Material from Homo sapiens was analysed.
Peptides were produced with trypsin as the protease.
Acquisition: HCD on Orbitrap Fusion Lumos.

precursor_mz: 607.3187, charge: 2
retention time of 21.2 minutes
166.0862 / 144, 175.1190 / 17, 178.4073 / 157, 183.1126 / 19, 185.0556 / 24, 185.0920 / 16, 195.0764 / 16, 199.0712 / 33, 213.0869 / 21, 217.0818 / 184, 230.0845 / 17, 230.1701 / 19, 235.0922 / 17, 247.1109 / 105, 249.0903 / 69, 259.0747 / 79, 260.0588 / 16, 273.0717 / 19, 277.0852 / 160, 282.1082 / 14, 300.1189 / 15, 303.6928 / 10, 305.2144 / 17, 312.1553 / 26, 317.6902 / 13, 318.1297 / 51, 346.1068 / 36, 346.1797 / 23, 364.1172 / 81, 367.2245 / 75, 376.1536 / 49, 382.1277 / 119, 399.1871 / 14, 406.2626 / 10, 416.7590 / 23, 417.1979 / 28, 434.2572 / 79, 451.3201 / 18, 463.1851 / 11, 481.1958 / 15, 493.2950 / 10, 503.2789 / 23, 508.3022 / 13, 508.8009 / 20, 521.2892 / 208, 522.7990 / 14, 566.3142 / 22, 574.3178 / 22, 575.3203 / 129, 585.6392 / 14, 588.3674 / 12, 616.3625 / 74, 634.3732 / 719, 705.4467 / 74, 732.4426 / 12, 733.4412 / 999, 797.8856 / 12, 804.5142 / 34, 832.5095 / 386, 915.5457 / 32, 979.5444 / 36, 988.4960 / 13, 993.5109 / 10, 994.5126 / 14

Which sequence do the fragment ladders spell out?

The 2+ precursor ion, m/z 607.3187, has neutral mass 1212.623 Da.

y ions: C-terminus first, starting mass water plus a proton (19.018):
y2 235.0922: +216.0744 = a gap consistent with D + T, or E + S
y3 382.1277: +147.0355 = M(+15.99)
y4 481.1958: +99.0681 = V
Last y -> MH+ (whole peptide): 732.43 = a gap that this step does not resolve

The b series is read from the N-terminus and starts from a proton (1.007):
b1 434.2572: +433.2499 = E with the terminal +304.21
b2 521.2892: +87.0320 = S
b3 634.3732: +113.0840 = L/I
b4 733.4412: +99.0680 = V
b5 832.5095: +99.0683 = V
b6 979.5444: +147.0349 = M(+15.99)
MH+ less water exceeds the last b ion by 216.08, corresponding to a gap consistent with D + T, or E + S

What the steps support is [+304.2071]-ESLVVM[+15.9949][216.0744]; they leave the rest open. Read L as L or I.

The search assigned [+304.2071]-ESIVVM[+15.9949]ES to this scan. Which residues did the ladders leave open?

ES accounts for the 216.0744 gap (calc. 216.075).
Whole peptide: calculated 1212.623 Da, measured 1212.623.

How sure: 99%
Explained peaks: 217.0818: y2-H2O | 235.0922: y2 | 247.1109: VM[+15.9949] internal | 249.0903: M[+15.9949]E-CO internal | 259.0747: M[+15.9949]E-H2O internal | 277.0852: M[+15.9949]E internal | 305.2144: whole tag | 318.1297: y3-CH4SO | 346.1797: VVM[+15.9949] internal | 364.1172: y3-H2O | 376.1536: VM[+15.9949]E internal | 382.1277: y3 | 406.2626: a1 | 417.1979: y4-CH4SO | 434.2572: b1 | 463.1851: y4-H2O | 481.1958: y4 | 493.2950: a2 | 503.2789: b2-H2O | 521.2892: b2 | 575.3203: prec-CH4SO++ | 616.3625: b3-H2O | 634.3732: b3 | 705.4467: a4 | 733.4412: b4 | 804.5142: a5 | 832.5095: b5 | 915.5457: b6-CH4SO | 979.5444: b6